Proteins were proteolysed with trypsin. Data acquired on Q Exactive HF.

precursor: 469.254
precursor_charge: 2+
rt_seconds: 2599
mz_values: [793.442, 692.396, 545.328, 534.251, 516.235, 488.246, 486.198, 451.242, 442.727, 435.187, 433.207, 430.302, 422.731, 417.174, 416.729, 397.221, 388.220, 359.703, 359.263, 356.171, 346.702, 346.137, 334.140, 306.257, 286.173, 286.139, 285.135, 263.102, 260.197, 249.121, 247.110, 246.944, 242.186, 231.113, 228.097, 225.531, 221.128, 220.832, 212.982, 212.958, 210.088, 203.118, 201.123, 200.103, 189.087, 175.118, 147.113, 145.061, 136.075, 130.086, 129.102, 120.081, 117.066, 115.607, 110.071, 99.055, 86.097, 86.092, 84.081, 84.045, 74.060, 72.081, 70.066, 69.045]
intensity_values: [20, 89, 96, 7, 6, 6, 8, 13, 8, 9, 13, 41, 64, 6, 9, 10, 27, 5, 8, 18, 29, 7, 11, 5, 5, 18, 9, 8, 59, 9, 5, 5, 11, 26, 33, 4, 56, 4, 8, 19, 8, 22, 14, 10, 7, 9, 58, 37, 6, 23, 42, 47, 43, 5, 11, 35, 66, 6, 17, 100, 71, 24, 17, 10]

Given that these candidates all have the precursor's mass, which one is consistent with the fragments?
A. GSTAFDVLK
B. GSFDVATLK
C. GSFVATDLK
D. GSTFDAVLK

D (GSTFDAVLK). Matched ions (b and y): 8 for A, 5 for B, 5 for C and 10 for D.

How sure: 99%
Fragment matches: 147.113: y1, 260.197: y2, 359.263: y3, 430.302: y4, 545.328: y5, 692.396: y6, 346.702: y6(2+), 793.442: y7, 397.221: y7(2+), 145.061: b2, 129.102: y1-18, 130.086: y1-17, 242.186: y2-18, 388.220: y7-18(2+), 228.097: b3-18, 117.066: a2, 189.087: int. ST, 221.128: int. TF-28, 231.113: int. TF-18, 249.121: int. TF, 263.102: int. FD, 286.139: int. DAV, 334.140: int. FDA, 433.207: int. FDAV, 435.187: int. TFDA, 72.081: imm V, 74.060: imm T, 84.081: imm K-17, 86.097: imm L/I, 120.081: imm F